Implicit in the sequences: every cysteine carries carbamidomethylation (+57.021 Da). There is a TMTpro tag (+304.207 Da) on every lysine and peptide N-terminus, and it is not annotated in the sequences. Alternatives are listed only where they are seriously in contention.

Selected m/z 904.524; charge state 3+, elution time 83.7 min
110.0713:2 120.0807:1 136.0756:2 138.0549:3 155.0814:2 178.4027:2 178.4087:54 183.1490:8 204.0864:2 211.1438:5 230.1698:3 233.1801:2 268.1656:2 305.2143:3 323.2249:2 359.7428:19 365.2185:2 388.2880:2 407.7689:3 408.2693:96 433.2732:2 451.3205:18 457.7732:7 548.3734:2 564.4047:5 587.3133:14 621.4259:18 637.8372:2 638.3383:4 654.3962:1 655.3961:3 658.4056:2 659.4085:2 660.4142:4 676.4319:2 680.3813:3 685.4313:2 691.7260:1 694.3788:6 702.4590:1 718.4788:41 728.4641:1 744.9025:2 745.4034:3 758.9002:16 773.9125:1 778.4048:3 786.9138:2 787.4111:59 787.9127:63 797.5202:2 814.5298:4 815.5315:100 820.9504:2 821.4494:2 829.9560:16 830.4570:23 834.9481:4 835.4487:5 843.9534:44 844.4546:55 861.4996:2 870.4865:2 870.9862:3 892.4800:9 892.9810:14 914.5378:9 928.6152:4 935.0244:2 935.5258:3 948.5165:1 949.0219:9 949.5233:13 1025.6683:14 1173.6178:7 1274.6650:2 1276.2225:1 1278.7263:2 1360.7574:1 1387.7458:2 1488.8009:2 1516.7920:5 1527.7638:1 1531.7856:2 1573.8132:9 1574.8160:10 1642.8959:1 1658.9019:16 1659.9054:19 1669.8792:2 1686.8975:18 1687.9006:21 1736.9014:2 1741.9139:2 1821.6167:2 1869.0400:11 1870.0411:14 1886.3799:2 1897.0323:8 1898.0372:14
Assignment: QLRPDSGDTLEGLPLPPGLK
Probability: 0.99
PTMs: only the fixed ones | Share of listed intensity explained: 82% | Organism: Homo sapiens | Measured neutral mass: 2710.550 Da
What each peak is: {"155.0814": "int PG", "183.1490": "int LP-CO", "211.1438": "int LP", "268.1656": "int GLP", "305.2143": "intact tag", "359.7428": "y4²⁺", "365.2185": "int LPPG", "408.2693": "y5²⁺", "433.2732": "b1", "451.3205": "y1", "457.7732": "b5²⁺", "564.4047": "y2", "587.3133": "b8²⁺", "621.4259": "y3", "637.8372": "b9²⁺", "654.3962": "y10-NH3²⁺", "685.4313": "b3-NH3", "694.3788": "b10²⁺", "702.4590": "b3", "718.4788": "y4", "758.9002": "b11²⁺", "778.4048": "b12-H2O²⁺", "787.4111": "b12²⁺", "787.9127": "b12²⁺ isotope", "815.5315": "y5", "834.9481": "b13-H2O²⁺", "835.4487": "b13-H2O²⁺ isotope", "843.9534": "b13²⁺", "844.4546": "b13²⁺ isotope", "892.4800": "b14²⁺", "892.9810": "b14²⁺ isotope", "914.5378": "b5", "928.6152": "y6", "948.5165": "y16-NH3²⁺", "949.0219": "b15²⁺", "949.5233": "b15²⁺ isotope", "1025.6683": "y7", "1173.6178": "b8", "1274.6650": "b9", "1387.7458": "b10", "1488.8009": "a11", "1516.7920": "b11", "1573.8132": "b12", "1574.8160": "b12 isotope", "1658.9019": "a13", "1659.9054": "a13 isotope", "1669.8792": "b13-NH3", "1686.8975": "b13", "1687.9006": "b13 isotope", "1869.0400": "a15", "1870.0411": "a15 isotope", "1897.0323": "b15", "1898.0372": "b15 isotope"}

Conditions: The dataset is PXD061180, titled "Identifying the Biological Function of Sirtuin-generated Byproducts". Organism of origin: Homo sapiens. The sample: strain: HCT116; material: cell lysate; extract: soluble fraction after 48-58 °C heat gradient; multiplexed treatments: water control, O-acetyl-ADP-ribose, ADP-ribose, nicotinamide, NAD, AMP (1 mM each). Digested with trypsin. Recorded with HCD fragmentation (instrument: Orbitrap Fusion Lumos).